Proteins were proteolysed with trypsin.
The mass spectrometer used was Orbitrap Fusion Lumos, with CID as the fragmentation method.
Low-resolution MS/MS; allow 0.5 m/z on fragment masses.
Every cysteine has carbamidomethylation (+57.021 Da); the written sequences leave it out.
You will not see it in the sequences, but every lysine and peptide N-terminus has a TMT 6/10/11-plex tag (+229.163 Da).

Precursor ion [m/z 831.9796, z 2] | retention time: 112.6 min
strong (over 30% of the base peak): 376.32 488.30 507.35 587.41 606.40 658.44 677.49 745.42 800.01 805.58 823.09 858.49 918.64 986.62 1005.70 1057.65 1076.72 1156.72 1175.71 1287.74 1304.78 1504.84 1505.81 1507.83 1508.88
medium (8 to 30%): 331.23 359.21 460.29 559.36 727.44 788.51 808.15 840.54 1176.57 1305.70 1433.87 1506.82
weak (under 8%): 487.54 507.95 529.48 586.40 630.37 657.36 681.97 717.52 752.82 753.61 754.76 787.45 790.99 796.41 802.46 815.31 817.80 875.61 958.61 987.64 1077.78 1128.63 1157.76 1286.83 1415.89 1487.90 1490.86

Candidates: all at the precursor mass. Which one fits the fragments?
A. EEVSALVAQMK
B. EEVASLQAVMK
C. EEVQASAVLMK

B: EEVASLQAVMK. In terms of matched b and y ions, the counts are 15 for A, 21 for B and 11 for C.

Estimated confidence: 0.99
What each peak is: y8 1076.72, b9 1156.72, y7 1005.70, b3 587.41, y2 507.35, b7 986.62, b2 488.30, b4 658.44, b8 1057.65, y5 805.58, y4 677.49, y9 1175.71, b5 745.42, y3 606.40, p-H2O++ 823.09, y10 1304.78, y1 376.32, b10 1287.74, y6 918.64, b6 858.49, b6-H2O 840.54, b1 359.21, b5-H2O 727.44, a2 460.29, y5-NH3 788.51, a3 559.36, a1 331.23, y10 iso1 1305.70, y9 iso1 1176.57, y5-H2O 787.45, y8 iso1 1077.78, a5 717.52, a4 630.37, y10-H2O 1286.83, a9 1128.63, a7 958.61